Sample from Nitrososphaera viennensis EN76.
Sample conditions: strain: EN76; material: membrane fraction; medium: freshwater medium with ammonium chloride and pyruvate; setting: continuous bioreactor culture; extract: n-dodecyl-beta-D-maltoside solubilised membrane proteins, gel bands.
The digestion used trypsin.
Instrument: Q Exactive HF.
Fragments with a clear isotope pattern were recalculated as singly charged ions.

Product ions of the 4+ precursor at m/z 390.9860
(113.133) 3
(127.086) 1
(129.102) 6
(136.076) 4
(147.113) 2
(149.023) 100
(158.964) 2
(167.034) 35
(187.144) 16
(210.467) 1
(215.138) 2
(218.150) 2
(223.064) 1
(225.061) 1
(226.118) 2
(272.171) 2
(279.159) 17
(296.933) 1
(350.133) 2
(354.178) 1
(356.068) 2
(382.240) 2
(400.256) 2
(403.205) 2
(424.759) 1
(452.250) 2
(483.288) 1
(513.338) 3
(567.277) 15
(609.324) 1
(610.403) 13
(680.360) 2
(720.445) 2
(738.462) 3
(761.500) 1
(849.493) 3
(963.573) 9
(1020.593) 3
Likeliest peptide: IKEGLGPQQPLKPR
P(correct): 0.90
Mods: none; Elemental formula: C70H121N21O19; Error: +0.1 ppm; Share of listed intensity explained: 13%; Protein match: Putative SNF7 protein (NVIE_008280, A0A060HNA5); Residues: 20-33; Protein's organism: Nitrososphaera viennensis; Neutral mass: 1559.915 Da
Assigned peaks: {"y(2)": 272.171, "y(13)+++": 483.288, "y(5)": 610.403, "y(6)": 738.462, "y(7)-NH3": 849.493, "y(8)": 963.573, "y(9)": 1020.593}